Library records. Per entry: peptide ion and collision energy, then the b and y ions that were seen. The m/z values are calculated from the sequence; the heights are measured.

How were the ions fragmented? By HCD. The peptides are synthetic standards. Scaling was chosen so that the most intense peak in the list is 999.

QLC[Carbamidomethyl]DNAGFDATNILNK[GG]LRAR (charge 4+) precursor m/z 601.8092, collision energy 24
242.150 30 b2+
402.181 20 b3+
436.265 30 y6++
438.265 50 y10+++
461.944 40 y11+++
492.807 210 y7++
500.286 50 y12+++
568.316 40 y14+++
591.995 30 y15+++
606.370 360 y9++
631.250 170 b5+
656.894 480 y10++
668.352 20 y17+++
692.413 450 y11++
702.288 80 b6+
721.696 80 y18+++
749.926 999 y12++
759.309 210 b7+
823.460 220 y13++
851.971 370 y14++
887.490 30 y15++
1021.404 40 b9+

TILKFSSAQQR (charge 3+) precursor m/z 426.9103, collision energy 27
175.119 60 y1+
215.139 270 b2+
216.122 10 y3++
251.640 20 y4++
303.178 140 y2+
328.223 10 b3+
412.206 10 y7++
431.236 310 y3+
476.254 440 y8++
502.273 180 y4+
532.796 739 y9++
589.305 200 y5+
603.386 10 b5+
676.337 390 y6+
690.419 10 b6+
777.451 20 b7+
823.406 999 y7+
951.501 30 y8+

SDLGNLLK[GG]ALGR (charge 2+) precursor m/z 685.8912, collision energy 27
175.119 100 y1+
203.066 110 b2+
232.140 649 y2+
316.150 140 b3+
345.224 300 y3+
373.172 110 b4+
386.245 20 y6++
416.262 789 y4+
442.787 30 y7++
487.215 170 b5+
499.809 100 y8++
528.320 320 y9++
584.862 639 y10++
600.299 350 b6+
642.375 80 y11++
658.399 879 y5+
713.383 150 b7+
771.484 999 y6+
884.568 420 y7+
955.521 200 b8+
998.611 260 y8+
1026.558 90 b9+
1055.632 500 y9+
1139.642 200 b10+
1168.716 60 y10+
1196.663 40 b11+

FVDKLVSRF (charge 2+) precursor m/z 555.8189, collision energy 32
166.086 170 y1+
247.144 180 b2+
322.187 30 y2+
362.171 90 b3+
375.237 150 y6++
409.219 170 y3+
432.751 260 y7++
473.279 80 b8++
482.285 400 y8++
490.266 60 b4+
508.288 549 y4+
603.350 110 b5+
621.372 749 y5+
702.419 30 b6+
749.467 330 y6+
789.451 10 b7+
864.494 999 y7+
963.562 70 y8+

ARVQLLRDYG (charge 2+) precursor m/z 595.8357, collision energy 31
228.146 70 b2+
239.103 70 y2+
327.214 50 b3+
341.224 20 b6++
419.275 160 b7++
455.272 60 b4+
476.788 999 b8++
482.267 20 y8++
510.231 50 y4+
558.320 60 b9++
560.317 20 y9++
568.357 130 b5+
623.315 90 y5+
681.441 130 b6+
736.399 120 y6+
864.457 130 y7+
963.526 250 y8+

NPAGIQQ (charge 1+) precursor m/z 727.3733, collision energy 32
147.076 50 y1+
212.103 390 b2+
275.135 290 y2+
283.140 170 b3+
340.162 999 b4+
445.241 120 y4+
453.246 380 b5+
581.304 210 b6+
613.330 260 y6+

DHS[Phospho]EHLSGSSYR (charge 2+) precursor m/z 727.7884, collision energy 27
175.119 60 y1+
253.093 350 b2+
420.091 30 b3+
425.214 30 y3+
512.246 10 y4+
518.246 20 y9++
549.134 50 b4+
569.268 100 y5+
601.746 90 y10++
656.300 270 y6+
670.275 999 y11++
686.193 60 b5+
769.384 180 y7+
799.277 70 b6+
886.309 40 b7+
906.443 170 y8+
1035.485 270 y9+
1202.484 120 y10+

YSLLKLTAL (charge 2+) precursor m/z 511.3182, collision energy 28
132.102 659 y1+
203.139 350 y2+
251.103 849 b2+
304.187 60 y3+
364.187 130 b3+
386.271 110 y7++
410.252 20 b7++
417.271 70 y4+
429.787 20 y8++
445.771 50 b8++
477.271 90 b4+
545.366 569 y5+
605.366 30 b5+
658.450 789 y6+
718.450 130 b6+
771.534 999 y7+
819.497 260 b7+
858.566 789 y8+
890.535 380 b8+

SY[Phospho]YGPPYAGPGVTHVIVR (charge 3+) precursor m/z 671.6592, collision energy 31
175.119 50 y1+
274.187 30 y2+
312.203 30 y5++
331.069 739 b2+
362.727 30 y6++
387.271 60 y3+
412.261 10 y7++
486.340 60 y4+
489.298 170 y9++
494.132 170 b3+
517.809 180 y10++
551.154 100 b4+
553.327 120 y11++
623.399 60 y5+
634.859 60 y12++
648.207 30 b5+
683.385 280 y13++
724.446 150 y6+
731.912 999 y14++
745.259 30 b6+
760.423 240 y15++
823.515 30 y7+
841.954 100 y16++
880.536 30 y8+
908.323 20 b7+
977.589 210 y9+
1034.611 320 y10+
1105.648 140 y11+
1268.711 60 y12+
1365.764 170 y13+